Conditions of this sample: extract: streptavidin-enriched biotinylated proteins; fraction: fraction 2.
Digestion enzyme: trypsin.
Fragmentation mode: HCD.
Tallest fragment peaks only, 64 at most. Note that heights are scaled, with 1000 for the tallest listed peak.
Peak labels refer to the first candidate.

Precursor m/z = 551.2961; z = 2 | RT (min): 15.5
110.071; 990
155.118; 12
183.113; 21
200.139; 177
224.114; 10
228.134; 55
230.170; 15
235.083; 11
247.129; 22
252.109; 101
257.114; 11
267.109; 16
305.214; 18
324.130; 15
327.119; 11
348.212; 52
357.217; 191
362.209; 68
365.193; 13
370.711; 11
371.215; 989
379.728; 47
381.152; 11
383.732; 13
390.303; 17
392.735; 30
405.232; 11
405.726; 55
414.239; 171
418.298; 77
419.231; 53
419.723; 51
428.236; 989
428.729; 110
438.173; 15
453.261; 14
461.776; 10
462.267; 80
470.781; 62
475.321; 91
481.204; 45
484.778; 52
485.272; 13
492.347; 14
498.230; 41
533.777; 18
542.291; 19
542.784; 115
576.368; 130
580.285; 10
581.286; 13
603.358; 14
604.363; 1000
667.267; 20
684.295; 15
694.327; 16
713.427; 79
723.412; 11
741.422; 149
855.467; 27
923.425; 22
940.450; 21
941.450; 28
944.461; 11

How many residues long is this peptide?
Length: 7 residues.

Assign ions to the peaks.
b3 604.36
imm. H 110.07
b4++ 371.22
b5++ 428.24
internal NI-CO 200.14
b4 741.42
a3 576.37
p-NH3++ 542.78
internal HN 252.11
b2 475.32
a4 713.43
b1 418.30
b4-H2O++ 362.21
internal NI 228.13
b5-H2O++ 419.23
b6++ 484.78
b5-NH3++ 419.72
y4-NH3 481.20
y4 498.23
b5 855.47
y2 247.13
y6-NH3 667.27
p-H2O++ 542.29
intact tag 305.21
a1 390.30
internal EH 267.11
y6 684.30
internal GEHN 438.17
internal GEH 324.13
internal HNI 365.19
internal EHN 381.15
b4-H2O 723.41
internal HN-CO 224.11

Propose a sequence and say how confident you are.
[TMTpro]-LGEHNID (0.95)